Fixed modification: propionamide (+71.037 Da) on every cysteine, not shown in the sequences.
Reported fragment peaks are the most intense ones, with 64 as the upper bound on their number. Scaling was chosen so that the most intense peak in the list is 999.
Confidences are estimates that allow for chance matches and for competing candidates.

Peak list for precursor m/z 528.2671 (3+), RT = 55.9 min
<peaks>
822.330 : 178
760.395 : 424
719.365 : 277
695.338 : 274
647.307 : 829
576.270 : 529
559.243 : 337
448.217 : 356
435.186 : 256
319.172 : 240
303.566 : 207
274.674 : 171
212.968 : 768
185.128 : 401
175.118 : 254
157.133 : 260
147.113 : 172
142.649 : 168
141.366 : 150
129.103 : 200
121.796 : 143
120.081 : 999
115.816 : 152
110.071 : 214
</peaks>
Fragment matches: 120.081: immonium F; 157.133: a2; 175.118: y1; 185.128: b2; 319.172: y3; 435.186: internal-AEYA; 448.217: y4; 559.243: y5-NH3; 576.270: y5; 647.307: y6; 695.338: b6; 760.395: y7
Sequences that fit: {"IAEYAFQLAQESGR": "99%"}
PTMs: none | Mass error: +0.5 ppm | Share of listed intensity explained: 65% | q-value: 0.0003 | Source protein: Isocitrate dehydrogenase [NAD] subunit gamma, mitochondrial (IDH3G, Q58CP0) | Protein positions: 199-212

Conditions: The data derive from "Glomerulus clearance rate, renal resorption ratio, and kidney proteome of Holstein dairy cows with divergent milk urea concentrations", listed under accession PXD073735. Origin (species): Bos taurus. The study asks why Holstein dairy cows with high milk urea concentrations have lower renal clearance of urea, uric acid and creatinine. It compares renal clearance and the kidney cortex and medulla proteome of 9 high-milk-urea cows with 9 low-milk-urea cows kept on the same diet. Sample details: strain: German Holstein; material: kidney cortex and medulla; medium: total mixed ration, 15% crude protein. Protease for the digest: trypsin. The instrument was Q Exactive HF.